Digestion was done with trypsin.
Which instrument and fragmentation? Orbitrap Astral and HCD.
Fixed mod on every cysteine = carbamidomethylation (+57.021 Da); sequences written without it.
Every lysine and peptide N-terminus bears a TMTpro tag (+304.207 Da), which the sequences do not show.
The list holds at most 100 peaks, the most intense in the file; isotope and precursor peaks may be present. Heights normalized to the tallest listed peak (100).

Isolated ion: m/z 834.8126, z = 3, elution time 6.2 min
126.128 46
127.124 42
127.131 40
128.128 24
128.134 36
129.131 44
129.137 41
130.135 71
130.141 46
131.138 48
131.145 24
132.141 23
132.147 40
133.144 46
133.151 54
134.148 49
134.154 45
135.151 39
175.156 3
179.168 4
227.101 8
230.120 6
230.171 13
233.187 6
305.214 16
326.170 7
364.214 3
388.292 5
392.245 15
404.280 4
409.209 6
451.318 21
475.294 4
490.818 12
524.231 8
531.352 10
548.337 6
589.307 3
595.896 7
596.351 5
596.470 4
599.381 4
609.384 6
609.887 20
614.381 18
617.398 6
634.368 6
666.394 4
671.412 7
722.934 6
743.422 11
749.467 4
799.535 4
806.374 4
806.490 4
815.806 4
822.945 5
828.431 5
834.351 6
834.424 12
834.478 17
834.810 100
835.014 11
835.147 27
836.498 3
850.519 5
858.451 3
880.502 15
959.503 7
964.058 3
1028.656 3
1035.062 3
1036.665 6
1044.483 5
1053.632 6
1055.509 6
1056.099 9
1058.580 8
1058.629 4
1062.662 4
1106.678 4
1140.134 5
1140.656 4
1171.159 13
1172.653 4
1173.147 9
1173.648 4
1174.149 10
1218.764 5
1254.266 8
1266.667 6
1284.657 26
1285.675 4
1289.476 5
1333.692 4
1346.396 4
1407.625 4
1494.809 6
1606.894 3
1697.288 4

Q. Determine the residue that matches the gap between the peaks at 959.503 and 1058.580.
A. The gap amounts to 99.077; the matching residue is valine (V) at residue mass 99.068.

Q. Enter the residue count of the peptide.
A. Length: 14 residues.

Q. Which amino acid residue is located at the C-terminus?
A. Lysine, symbol K.

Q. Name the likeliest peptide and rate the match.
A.
1) SPSKPLPEVTDEYK - high, 99%

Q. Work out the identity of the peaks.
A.
451.318: y1
614.381: y2
743.422: y3
858.451: y4
959.503: y5
1058.580: y6
1284.657: y8
1494.809: y10
964.058: y11^2
1056.099: y13^2
392.245: b1
1218.764: b6
609.887: b6^2
722.934: b8^2
880.502: b11^2
1266.667: y8-18
548.337: a3
834.810: prec^3
326.170: int PEV
305.214: whole tag
126.128: reporter
127.124: reporter
127.131: reporter
128.128: reporter
128.134: reporter
129.131: reporter
129.137: reporter
130.135: reporter
130.141: reporter
131.138: reporter
131.145: reporter
132.141: reporter
132.147: reporter
133.144: reporter
133.151: reporter
134.148: reporter
134.154: reporter
135.151: reporter
835.147: prec^3 M+1

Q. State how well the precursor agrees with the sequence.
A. The m/z should be 834.8139 in theory, so the error is -1.6 ppm.

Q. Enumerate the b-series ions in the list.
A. b1, b6, b8 and b11.

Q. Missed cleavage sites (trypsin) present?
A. No, none.

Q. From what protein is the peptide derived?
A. Lupus La protein (SSB, P05455), residues 92 to 105.